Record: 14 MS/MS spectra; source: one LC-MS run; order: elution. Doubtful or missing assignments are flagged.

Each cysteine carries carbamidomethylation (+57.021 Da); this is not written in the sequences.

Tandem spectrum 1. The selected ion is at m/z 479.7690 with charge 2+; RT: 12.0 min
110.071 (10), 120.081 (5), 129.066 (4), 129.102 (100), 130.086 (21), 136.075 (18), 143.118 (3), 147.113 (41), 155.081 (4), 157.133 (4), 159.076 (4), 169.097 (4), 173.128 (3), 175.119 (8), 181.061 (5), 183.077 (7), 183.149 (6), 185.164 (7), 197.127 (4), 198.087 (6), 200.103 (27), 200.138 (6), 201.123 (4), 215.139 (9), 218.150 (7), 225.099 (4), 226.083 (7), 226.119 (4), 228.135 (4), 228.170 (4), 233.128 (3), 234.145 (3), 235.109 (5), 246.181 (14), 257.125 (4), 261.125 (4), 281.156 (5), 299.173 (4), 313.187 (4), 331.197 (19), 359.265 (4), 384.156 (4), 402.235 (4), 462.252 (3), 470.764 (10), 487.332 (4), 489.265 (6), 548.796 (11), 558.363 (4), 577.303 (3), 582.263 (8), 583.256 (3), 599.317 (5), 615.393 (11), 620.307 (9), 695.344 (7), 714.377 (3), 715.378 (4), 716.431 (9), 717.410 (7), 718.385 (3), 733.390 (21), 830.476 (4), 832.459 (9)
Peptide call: QNTGAQLVK
Estimated confidence: firm
Other candidates: none
Calculated monoisotopic mass: 957.5243 Da
Precursor neutral mass: 957.523 Da
Cleavage: one end was not made by the enzyme
Order not fixed by the main ion series: none
Ion assignments: 129.10 is y1-H2O | 130.09 is y1-NH3 | 147.11 is y1 | 225.10 is b2-H2O | 226.08 is b2-NH3 | 228.17 is y2-H2O | 246.18 is y2 | 257.13 is int. GAQ | 313.19 is int. AQL | 359.27 is y3 | 384.16 is b4-NH3 | 470.76 is parent-H2O(2+) | 487.33 is y4 | 558.36 is y5 | 582.26 is b6-H2O | 583.26 is b6-NH3 | 615.39 is y6 | 695.34 is b7-H2O | 716.43 is y7 | 830.48 is y8

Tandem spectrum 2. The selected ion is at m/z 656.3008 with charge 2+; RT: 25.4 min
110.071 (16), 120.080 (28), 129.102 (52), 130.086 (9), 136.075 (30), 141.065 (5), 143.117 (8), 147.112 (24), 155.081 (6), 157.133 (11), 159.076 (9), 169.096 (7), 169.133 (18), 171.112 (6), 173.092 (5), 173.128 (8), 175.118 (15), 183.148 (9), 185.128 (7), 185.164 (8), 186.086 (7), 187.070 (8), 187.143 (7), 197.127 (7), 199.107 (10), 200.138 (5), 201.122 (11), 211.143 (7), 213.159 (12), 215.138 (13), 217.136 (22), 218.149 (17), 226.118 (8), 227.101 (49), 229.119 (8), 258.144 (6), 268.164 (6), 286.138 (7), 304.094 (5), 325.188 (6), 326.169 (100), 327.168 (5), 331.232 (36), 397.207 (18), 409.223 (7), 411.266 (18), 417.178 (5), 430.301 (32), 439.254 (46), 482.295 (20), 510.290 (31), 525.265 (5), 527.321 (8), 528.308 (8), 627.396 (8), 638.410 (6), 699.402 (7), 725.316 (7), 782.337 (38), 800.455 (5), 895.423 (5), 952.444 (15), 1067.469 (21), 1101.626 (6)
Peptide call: IMN(deam)GIGGSGDYAR
Estimated confidence: good
Other candidates: none
Calculated monoisotopic mass: 1310.5925 Da
Precursor neutral mass: 1310.587 Da
Order not fixed by the main ion series: I1-M2, G7-D10, Y11-A12
Ion assignments: 136.08 is imm Y | 175.12 is y1 | 217.14 is a2 | 409.22 is y3 | 417.18 is b4 | 725.32 is y7 | 782.34 is y8 | 895.42 is y9 | 952.44 is y10 | 1067.47 is y11

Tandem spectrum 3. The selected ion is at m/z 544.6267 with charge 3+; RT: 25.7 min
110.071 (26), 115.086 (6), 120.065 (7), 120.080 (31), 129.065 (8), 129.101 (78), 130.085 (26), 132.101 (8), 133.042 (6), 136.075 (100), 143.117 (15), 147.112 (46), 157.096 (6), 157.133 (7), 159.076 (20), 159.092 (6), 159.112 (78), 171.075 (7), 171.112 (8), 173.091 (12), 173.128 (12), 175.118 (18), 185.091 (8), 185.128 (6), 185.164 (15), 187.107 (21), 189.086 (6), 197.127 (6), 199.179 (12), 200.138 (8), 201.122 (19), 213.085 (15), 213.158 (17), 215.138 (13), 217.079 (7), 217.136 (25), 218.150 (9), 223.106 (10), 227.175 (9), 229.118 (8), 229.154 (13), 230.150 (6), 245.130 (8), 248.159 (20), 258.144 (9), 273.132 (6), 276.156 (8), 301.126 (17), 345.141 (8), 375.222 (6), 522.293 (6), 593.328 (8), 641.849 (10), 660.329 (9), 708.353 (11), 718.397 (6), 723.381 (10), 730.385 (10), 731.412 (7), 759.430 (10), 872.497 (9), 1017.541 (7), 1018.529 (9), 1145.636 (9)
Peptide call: SVYHKEGLDEIITK
Estimated confidence: firm
Other candidates: none
Calculated monoisotopic mass: 1630.8566 Da
Precursor neutral mass: 1630.858 Da
Cleavage: one end was not made by the enzyme
Order not fixed by the main ion series: S1-V2, E6-L8, D9-I12
Ion assignments: 110.07 is imm H | 129.10 is y1-H2O | 130.09 is y1-NH3 | 136.08 is imm Y | 147.11 is y1 | 159.11 is a2 | 187.11 is b2 | 229.15 is y4-NH3(2+) | 230.15 is y2-H2O | 248.16 is y2 | 641.85 is y11(2+) | 718.40 is y6 | 723.38 is y12(2+) | 1017.54 is y9 | 1145.64 is y10

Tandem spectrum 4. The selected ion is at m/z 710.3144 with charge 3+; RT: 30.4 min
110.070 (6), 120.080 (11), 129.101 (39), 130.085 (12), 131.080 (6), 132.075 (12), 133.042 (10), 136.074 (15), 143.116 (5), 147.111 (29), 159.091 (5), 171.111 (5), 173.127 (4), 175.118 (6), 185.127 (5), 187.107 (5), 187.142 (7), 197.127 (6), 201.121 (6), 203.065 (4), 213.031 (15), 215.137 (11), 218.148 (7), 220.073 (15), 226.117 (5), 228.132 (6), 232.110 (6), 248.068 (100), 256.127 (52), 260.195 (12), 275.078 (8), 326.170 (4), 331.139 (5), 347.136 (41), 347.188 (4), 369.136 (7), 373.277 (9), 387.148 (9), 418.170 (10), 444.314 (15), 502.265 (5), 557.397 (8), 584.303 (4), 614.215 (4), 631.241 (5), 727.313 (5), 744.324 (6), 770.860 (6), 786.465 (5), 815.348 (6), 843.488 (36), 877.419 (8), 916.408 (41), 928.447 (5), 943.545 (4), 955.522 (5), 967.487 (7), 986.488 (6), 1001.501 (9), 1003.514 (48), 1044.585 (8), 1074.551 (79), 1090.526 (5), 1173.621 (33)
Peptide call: NCQWSDEELGQHLNAEAK
Estimated confidence: good
Other candidates: none
Calculated monoisotopic mass: 2127.9280 Da
Precursor neutral mass: 2127.921 Da
Cleavage: one end was not made by the enzyme
Order not fixed by the main ion series: N1-C2, Q3-W4, S5-L9, G10-A15
Ion assignments: 110.07 is imm H | 129.10 is y1-H2O | 130.09 is y1-NH3 | 133.04 is imm C(cam) | 147.11 is y1 | 159.09 is imm W | 201.12 is y2-NH3 | 218.15 is y2 | 275.08 is b2 | 347.19 is y3 | 770.86 is y14(2+) | 967.49 is y9

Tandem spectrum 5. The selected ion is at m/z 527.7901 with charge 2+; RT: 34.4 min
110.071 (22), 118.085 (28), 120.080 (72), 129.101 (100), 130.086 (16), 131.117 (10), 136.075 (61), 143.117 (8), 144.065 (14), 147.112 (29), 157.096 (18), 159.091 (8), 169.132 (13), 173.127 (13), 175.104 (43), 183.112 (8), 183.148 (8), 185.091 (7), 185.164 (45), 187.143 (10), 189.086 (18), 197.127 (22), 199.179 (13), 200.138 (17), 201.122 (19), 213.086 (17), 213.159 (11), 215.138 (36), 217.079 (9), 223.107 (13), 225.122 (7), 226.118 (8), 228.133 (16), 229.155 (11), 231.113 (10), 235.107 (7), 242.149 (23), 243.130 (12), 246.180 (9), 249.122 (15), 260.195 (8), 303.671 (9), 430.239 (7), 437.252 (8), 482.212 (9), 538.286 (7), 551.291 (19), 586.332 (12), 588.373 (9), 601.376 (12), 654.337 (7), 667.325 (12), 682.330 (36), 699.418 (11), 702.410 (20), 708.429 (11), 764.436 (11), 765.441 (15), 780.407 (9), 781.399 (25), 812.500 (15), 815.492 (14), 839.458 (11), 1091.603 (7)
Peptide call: SLVHNMVVGV
Estimated confidence: firm
Other candidates: none
Calculated monoisotopic mass: 1053.5641 Da
Precursor neutral mass: 1053.566 Da
Cleavage: one end was not made by the enzyme
Order not fixed by the main ion series: S1-L2, V3-H4
Ion assignments: 110.07 is imm H | 118.09 is y1 | 157.10 is y2-H2O | 173.13 is a2 | 175.10 is y2 | 183.11 is b2-H2O | 201.12 is b2 | 437.25 is b4 | 551.29 is b5 | 654.34 is a6 | 682.33 is b6 | 781.40 is b7

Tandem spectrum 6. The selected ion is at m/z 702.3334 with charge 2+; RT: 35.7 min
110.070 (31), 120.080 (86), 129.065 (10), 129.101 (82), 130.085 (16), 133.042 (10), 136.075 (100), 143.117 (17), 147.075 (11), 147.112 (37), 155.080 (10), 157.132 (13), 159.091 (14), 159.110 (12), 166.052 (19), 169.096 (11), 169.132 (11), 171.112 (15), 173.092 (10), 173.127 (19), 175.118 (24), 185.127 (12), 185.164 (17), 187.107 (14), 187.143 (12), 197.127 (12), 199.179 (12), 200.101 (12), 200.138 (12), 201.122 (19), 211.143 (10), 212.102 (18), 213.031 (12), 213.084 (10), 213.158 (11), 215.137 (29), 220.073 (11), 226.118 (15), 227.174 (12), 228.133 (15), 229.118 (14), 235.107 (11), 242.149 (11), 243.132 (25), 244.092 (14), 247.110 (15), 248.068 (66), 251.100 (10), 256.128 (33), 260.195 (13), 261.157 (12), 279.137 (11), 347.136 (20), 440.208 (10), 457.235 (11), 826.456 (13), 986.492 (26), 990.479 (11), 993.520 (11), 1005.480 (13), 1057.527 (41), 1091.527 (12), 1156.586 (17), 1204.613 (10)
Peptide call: SCVACGN(-nh3)DIALIK
Estimated confidence: fair
Other candidates: none
Precursor neutral mass: 1402.652 Da
Ion assignments: 129.10 is y1-H2O | 130.09 is y1-NH3 | 133.04 is imm C(cam) | 147.11 is y1 | 220.07 is a2 | 248.07 is b2 | 260.20 is y2 | 347.14 is b3 | 826.46 is y8 | 986.49 is y9 | 1057.53 is y10 | 1156.59 is y11

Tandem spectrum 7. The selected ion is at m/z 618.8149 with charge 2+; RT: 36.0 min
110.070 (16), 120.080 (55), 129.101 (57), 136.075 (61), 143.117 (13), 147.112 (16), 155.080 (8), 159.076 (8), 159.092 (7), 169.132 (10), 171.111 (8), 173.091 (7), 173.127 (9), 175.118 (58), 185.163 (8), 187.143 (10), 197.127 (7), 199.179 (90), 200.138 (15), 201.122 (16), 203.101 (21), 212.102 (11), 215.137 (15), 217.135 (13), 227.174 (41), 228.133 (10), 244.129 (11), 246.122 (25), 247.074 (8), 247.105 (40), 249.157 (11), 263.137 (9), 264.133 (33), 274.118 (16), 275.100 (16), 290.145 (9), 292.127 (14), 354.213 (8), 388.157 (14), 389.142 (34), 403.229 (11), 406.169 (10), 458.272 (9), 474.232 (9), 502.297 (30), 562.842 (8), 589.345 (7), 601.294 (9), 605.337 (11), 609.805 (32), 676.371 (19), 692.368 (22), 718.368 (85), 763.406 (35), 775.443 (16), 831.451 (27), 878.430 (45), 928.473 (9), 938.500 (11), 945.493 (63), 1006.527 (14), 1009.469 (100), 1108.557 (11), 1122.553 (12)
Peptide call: QYNITDLVDR
Estimated confidence: good
Other candidates: none
Calculated monoisotopic mass: 1235.6146 Da
Precursor neutral mass: 1235.615 Da
Order not fixed by the main ion series: T5-D6, L7-V8
Ion assignments: 136.08 is imm Y | 175.12 is y1 | 264.13 is a2 | 274.12 is b2-H2O | 275.10 is b2-NH3 | 290.15 is y2 | 292.13 is b2 | 388.16 is b3-H2O | 389.14 is b3-NH3 | 406.17 is b3 | 502.30 is y4 | 609.81 is parent-H2O(2+) | 718.37 is y6 | 831.45 is y7 | 928.47 is y8-NH3 | 945.49 is y8 | 1108.56 is y9

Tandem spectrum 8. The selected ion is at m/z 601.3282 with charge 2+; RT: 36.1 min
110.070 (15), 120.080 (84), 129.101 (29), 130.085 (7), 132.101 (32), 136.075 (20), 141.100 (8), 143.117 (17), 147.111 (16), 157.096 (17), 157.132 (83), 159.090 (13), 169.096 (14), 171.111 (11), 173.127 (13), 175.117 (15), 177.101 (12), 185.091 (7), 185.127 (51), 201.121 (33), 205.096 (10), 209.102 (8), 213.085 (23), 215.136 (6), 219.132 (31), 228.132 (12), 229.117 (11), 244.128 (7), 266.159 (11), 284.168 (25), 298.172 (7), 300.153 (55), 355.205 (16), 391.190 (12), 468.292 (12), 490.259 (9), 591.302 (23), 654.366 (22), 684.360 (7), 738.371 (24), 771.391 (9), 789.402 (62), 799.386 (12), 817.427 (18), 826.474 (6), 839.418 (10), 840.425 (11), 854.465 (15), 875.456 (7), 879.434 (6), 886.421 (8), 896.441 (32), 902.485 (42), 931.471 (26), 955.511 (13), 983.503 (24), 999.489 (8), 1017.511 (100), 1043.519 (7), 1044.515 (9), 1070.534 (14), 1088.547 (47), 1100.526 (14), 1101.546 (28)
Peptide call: LADIGRVEESL
Estimated confidence: firm
Other candidates: none
Calculated monoisotopic mass: 1200.6350 Da
Precursor neutral mass: 1200.642 Da
Cleavage: one end was not made by the enzyme
Order not fixed by the main ion series: G5-E8
Ion assignments: 132.10 is y1 | 143.12 is int. IG-CO | 157.13 is a2 | 171.11 is int. IG | 185.13 is b2 | 201.12 is y2-H2O | 219.13 is y2 | 229.12 is int. DI | 300.15 is b3 | 771.39 is y7-H2O | 789.40 is y7 | 826.47 is a8 | 854.47 is b8 | 902.49 is y8 | 955.51 is a9 | 983.50 is b9 | 1017.51 is y9 | 1070.53 is b10 | 1088.55 is y10

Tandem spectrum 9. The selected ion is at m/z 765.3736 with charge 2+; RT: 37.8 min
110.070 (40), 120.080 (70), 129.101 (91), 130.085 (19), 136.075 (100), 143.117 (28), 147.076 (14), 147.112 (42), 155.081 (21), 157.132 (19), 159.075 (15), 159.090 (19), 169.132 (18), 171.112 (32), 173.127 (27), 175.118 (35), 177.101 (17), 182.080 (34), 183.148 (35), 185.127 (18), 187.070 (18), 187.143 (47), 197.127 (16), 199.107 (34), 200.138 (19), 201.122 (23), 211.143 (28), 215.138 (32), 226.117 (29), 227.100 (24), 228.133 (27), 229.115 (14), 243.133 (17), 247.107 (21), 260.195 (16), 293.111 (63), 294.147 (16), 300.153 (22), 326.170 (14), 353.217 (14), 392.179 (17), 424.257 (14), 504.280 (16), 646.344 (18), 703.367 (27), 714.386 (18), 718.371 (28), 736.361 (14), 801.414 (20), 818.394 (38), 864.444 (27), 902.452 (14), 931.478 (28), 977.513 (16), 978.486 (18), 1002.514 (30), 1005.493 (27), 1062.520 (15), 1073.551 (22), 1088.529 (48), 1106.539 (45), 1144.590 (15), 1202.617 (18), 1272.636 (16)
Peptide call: DALAPHISAETIEY
Estimated confidence: tentative
Other candidates: DALAPHISAETLEY, tentative
The I/L forms fit the peaks equally well.
Precursor neutral mass: 1528.733 Da
Ion assignments (best match): 110.07 is imm H | 136.08 is imm Y | 159.08 is a2 | 182.08 is y1 | 187.07 is b2 | 293.11 is y2-H2O | 300.15 is b3 | 353.22 is int. ALAP | 1005.49 is b10 | 1088.53 is b11-H2O | 1106.54 is b11

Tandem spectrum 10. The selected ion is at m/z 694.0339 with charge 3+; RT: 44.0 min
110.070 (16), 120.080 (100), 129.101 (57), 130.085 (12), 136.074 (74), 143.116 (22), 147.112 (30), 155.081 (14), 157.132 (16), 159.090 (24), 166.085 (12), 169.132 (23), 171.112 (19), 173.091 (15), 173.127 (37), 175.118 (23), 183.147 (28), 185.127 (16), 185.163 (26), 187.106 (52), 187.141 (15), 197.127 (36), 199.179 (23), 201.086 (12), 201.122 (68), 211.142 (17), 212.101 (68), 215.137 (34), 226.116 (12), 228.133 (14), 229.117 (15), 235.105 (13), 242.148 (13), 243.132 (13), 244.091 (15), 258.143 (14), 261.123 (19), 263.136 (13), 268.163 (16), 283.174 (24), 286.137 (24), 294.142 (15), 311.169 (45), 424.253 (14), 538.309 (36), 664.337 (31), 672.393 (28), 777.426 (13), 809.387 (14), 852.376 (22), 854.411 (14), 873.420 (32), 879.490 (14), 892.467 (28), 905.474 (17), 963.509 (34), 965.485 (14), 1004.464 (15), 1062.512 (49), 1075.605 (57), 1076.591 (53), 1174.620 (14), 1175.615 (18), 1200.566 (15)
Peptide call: LHAN(deam)GVAIQLPIGQEDTFR
Estimated confidence: tentative
Other candidates: none
Precursor neutral mass: 2079.080 Da
Ion assignments: 110.07 is imm H | 120.08 is imm F | 175.12 is y1 | 261.12 is y4-NH3(2+) | 664.34 is b7 | 777.43 is b8 | 852.38 is y7 | 905.47 is b9 | 965.49 is y8 | 1062.51 is y9 | 1175.62 is y10

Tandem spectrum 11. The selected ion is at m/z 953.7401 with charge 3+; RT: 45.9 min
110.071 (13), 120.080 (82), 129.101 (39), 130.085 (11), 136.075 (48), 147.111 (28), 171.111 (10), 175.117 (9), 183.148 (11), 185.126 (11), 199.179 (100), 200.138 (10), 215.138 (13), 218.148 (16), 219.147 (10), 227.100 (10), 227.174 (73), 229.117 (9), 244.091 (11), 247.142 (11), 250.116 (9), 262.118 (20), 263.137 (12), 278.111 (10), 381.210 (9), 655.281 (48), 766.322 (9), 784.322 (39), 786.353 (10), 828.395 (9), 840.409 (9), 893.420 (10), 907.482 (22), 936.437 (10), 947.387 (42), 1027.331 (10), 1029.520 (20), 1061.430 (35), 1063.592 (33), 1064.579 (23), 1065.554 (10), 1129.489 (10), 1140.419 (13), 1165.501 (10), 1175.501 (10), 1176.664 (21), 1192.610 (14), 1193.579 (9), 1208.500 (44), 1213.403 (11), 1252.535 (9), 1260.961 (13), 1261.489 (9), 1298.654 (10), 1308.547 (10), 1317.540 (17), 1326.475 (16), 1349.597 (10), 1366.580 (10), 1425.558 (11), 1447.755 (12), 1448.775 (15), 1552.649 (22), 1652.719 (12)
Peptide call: LLIGDDEHGWDN(deam)EGVFNYEGGCYAK
Estimated confidence: fair
Other candidates: none
Precursor neutral mass: 2858.198 Da
Ion assignments: 110.07 is imm H | 120.08 is imm F | 129.10 is y1-H2O | 130.09 is y1-NH3 | 136.08 is imm Y | 147.11 is y1 | 171.11 is int. IG | 199.18 is a2 | 200.14 is y2-H2O | 218.15 is y2 | 219.15 is int. VF-CO | 227.17 is b2 | 244.09 is int. EGG | 247.14 is int. VF | 250.12 is int. NY-CO | 262.12 is int. FN | 278.11 is int. NY | 381.21 is y3 | 655.28 is y6 | 784.32 is y7 | 893.42 is b8 | 947.39 is y8 | 1061.43 is y9 | 1208.50 is y10 | 1366.58 is b12 | 1552.65 is b14

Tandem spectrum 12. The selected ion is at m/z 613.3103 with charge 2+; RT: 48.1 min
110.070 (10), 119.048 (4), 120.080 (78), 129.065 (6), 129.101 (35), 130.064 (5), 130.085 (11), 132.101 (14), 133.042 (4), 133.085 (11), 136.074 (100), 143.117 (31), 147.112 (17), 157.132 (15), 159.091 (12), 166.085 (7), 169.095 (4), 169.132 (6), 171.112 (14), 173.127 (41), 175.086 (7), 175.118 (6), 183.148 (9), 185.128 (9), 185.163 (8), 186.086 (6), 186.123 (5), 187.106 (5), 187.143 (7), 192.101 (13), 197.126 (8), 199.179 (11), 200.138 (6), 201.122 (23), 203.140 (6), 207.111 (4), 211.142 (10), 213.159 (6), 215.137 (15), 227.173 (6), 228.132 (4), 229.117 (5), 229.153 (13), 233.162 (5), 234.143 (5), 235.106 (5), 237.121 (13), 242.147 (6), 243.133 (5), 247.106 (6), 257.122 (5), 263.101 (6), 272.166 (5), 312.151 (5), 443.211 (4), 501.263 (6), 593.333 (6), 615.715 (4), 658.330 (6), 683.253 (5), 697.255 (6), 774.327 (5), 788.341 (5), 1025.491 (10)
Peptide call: no peptide assigned
Precursor neutral mass: 1224.606 Da

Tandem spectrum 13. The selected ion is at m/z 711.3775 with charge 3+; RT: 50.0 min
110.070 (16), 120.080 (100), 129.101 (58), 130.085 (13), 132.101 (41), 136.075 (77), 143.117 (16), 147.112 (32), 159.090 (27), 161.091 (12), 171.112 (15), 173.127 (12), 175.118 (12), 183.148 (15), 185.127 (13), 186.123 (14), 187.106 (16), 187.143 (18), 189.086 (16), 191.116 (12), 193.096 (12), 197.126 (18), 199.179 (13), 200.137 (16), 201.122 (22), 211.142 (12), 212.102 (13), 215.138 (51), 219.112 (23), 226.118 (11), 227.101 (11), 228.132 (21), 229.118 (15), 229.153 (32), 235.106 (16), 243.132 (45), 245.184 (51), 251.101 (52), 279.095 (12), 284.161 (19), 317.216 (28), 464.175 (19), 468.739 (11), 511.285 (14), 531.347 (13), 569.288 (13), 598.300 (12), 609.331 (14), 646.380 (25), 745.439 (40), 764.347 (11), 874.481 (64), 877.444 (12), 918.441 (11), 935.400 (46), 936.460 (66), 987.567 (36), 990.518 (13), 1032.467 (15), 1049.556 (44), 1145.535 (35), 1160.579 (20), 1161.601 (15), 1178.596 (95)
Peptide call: DYNALKDDPLIEVDTIGLK
Estimated confidence: firm
Other candidates: none
Calculated monoisotopic mass: 2131.1049 Da
Precursor neutral mass: 2131.111 Da
Cleavage: one end was not made by the enzyme
Order not fixed by the main ion series: D1-Y2, N3-A4, L5-D8, T15-I16, G17-L18
Ion assignments: 129.10 is y1-H2O | 130.09 is y1-NH3 | 136.08 is imm Y | 147.11 is y1 | 251.10 is a2 | 279.10 is b2 | 317.22 is y3 | 464.18 is b4 | 531.35 is y5 | 646.38 is y6 | 745.44 is y7 | 874.48 is y8 | 935.40 is b8 | 987.57 is y9 | 1032.47 is b9 | 1145.54 is b10

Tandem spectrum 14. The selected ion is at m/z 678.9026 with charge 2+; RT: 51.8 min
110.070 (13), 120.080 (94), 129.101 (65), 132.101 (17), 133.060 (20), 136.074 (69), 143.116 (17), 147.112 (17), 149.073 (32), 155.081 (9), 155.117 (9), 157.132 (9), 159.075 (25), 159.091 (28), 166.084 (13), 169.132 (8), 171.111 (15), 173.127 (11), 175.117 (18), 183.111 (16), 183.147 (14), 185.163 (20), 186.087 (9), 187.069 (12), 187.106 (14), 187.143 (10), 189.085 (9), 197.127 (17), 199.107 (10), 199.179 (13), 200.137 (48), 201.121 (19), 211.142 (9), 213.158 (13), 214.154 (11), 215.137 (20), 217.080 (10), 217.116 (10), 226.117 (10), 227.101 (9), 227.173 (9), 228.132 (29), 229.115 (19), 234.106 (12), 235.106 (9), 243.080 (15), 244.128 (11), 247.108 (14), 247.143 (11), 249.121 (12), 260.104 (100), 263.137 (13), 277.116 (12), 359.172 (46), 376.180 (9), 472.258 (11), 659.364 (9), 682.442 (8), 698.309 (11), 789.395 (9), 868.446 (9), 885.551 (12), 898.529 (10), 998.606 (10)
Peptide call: MQVILLDKVANL
Estimated confidence: tentative
Other candidates: none
Precursor neutral mass: 1355.791 Da
Ion assignments: 132.10 is y1 | 228.13 is y2-H2O | 229.12 is y2-NH3 | 243.08 is b2-NH3 | 260.10 is b2 | 359.17 is b3 | 472.26 is b4 | 659.36 is y6 | 885.55 is y8 | 998.61 is y9

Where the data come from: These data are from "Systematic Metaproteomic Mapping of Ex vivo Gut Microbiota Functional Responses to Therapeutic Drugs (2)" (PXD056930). Sample conditions: organism: human gut metagenome; material: feces (ex vivo cultured gut microbiota). The proteins had been digested by trypsin. Fragmentation was carried out by HCD, with Orbitrap Exploris 480 as the instrument.